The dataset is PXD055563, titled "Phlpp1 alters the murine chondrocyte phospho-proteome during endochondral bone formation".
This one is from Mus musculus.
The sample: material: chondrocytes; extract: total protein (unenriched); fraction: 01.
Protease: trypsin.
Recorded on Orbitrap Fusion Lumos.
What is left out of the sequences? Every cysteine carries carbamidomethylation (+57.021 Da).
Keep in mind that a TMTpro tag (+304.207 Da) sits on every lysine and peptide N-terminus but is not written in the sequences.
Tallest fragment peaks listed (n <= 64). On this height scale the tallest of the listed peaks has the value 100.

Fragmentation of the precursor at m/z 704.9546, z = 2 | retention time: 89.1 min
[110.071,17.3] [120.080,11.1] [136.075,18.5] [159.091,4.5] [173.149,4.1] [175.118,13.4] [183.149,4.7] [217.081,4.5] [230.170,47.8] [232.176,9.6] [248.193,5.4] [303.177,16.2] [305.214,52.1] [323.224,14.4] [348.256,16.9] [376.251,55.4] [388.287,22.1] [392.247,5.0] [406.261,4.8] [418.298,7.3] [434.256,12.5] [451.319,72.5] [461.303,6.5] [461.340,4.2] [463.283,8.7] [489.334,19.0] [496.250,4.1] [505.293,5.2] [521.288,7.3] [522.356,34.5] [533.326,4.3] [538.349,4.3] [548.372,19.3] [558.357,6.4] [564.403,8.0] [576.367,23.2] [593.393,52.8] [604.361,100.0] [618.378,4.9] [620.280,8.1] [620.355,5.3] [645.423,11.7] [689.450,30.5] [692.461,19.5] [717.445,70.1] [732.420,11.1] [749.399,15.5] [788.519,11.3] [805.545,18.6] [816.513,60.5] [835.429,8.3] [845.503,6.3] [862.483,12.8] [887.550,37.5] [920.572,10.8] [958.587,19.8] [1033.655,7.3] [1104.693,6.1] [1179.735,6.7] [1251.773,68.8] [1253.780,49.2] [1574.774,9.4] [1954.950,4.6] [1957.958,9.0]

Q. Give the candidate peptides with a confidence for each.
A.
- ALDLVAAK | very strong, 99%

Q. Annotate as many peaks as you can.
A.
whole tag: 305.214
a1: 348.256
b1: 376.251
y1: 451.319
a2: 461.340
b2: 489.334
y2: 522.356
a3: 576.367
y3: 593.393
b3: 604.361
a4: 689.450
y4: 692.461
b4: 717.445
y5-NH3: 788.519
y5: 805.545
b5: 816.513
b6: 887.550
y6: 920.572
b7: 958.587
y7: 1033.655

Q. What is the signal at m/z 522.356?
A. The m/z 522.356 peak is y2, meaning the last 2 residues (AK), charge 1+.